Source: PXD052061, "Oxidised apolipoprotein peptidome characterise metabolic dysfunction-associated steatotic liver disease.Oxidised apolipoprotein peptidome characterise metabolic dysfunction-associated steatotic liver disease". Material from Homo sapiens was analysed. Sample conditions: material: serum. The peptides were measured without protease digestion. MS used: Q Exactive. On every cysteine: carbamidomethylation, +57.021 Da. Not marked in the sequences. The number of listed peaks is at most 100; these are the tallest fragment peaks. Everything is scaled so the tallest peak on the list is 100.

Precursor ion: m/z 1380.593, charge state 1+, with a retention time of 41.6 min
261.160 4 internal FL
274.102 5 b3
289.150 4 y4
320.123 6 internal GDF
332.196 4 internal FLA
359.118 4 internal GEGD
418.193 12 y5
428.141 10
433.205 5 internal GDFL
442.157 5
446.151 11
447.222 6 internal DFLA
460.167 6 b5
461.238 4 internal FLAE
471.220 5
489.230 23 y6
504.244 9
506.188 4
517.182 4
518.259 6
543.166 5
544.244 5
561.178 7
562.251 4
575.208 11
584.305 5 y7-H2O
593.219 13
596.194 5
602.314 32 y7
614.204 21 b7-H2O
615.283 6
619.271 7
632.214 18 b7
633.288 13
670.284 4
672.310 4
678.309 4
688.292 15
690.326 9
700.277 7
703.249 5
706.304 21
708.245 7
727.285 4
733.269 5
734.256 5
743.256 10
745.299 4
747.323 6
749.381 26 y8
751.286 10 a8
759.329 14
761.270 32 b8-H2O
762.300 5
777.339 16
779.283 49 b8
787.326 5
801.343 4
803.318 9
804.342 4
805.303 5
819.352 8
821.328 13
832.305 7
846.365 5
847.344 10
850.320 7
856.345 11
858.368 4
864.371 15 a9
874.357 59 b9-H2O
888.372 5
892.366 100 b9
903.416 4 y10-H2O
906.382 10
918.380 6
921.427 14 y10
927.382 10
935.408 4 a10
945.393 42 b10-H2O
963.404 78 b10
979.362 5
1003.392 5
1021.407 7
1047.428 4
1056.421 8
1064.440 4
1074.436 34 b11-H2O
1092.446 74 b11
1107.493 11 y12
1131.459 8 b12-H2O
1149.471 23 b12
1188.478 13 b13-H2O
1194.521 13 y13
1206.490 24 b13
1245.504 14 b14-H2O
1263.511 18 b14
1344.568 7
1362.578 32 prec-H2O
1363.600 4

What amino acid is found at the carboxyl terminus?
V = valine.

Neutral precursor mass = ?
A neutral mass of 1379.586 Da follows from (m/z − 1.00728) × 1.

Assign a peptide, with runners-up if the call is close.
{"ADSGEGDFLAEGGGV": "99%"}

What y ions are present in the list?
y4, y5, y6, y7, y8, y10, y12 and y13.

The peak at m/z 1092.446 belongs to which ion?
What appears at m/z 1092.446 is b11, namely the first 11 residues (ADSGEGDFLAE), charge 1+.